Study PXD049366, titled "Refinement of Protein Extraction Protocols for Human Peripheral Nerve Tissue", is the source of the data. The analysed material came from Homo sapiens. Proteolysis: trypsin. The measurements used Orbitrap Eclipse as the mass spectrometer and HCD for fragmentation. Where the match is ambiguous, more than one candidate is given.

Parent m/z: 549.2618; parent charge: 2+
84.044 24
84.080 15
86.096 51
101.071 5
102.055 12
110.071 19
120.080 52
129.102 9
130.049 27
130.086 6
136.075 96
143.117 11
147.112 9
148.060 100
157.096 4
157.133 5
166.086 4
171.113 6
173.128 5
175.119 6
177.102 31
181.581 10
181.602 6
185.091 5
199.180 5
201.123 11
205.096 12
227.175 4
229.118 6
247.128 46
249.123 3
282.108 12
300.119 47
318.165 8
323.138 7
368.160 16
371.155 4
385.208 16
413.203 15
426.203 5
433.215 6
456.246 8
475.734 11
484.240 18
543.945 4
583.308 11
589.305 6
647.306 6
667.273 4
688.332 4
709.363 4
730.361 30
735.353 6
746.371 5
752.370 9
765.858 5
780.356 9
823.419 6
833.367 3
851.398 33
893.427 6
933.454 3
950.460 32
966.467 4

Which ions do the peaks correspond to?
| m/z | ion |
|---|---|
| 148.060 | y1 +E |
| 247.128 | y2 +V |
| 318.165 | y3 +A |
| 730.361 | y7 |
| 893.427 | y8 +Y |
| 205.096 | b2 +GF |
| 368.160 | b3 +Y |
| 667.273 | b6 +PSD |
| 780.356 | b7 +I |
| 851.398 | b8 +A |
| 950.460 | b9 +V |
| 130.049 | y1-H2O |
| 229.118 | y2-H2O |
| 177.102 | a2 |
| 143.117 | internal AV-CO |
| 157.096 | internal PS-CO |
| 171.113 | internal AV |
| 185.091 | internal PS |
| 282.108 | internal PSD-H2O |
| 300.119 | internal PSD |
| 413.203 | internal PSDI |
| 484.240 | internal PSDIA |
| 583.308 | internal PSDIAV |
| 84.044 | Imm-E-H2O |
| 86.096 | Imm-L/I |
| 102.055 | Imm-E |
| 120.080 | Imm-F |
| 136.075 | Imm-Y |

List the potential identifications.
#1 GFYPSDIAVE [0.99]